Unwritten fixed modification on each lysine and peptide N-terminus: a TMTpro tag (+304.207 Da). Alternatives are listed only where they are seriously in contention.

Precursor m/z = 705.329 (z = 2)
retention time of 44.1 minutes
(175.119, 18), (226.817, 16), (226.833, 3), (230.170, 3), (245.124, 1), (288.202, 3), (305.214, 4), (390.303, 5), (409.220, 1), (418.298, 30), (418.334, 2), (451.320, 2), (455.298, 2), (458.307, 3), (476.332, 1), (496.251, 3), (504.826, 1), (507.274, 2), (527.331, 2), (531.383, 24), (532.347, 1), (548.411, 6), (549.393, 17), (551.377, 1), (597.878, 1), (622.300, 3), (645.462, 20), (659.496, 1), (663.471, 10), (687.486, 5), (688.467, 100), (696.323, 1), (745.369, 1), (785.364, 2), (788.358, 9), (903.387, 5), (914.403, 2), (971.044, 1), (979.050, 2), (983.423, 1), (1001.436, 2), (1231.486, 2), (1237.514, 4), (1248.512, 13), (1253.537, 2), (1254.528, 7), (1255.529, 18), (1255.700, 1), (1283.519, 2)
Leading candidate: SDDYESFSR - 0.90
Chemical formula: C54[13C]7H89N13[15N]2O23 | Calculated mass: 1408.6431 Da | Matched intensity: 15% | Cleavages seen: 6 of 8 | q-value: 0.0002 | Order taken from the database: S1-D2, F7-S8
Ion assignments: 175.119 = y1, 788.358 = y6, 903.387 = y7, 305.214 = tag ion, 496.251 = y4, 622.300 = b3, 1001.436 = b6, 785.364 = b4, 914.403 = b5, 507.274 = b2, 696.323 = p-H2O^2, 983.423 = b6-H2O, 245.124 = y2-NH3, 409.220 = y3

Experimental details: Enzyme: trypsin. Instrument for these spectra: Orbitrap Fusion Lumos.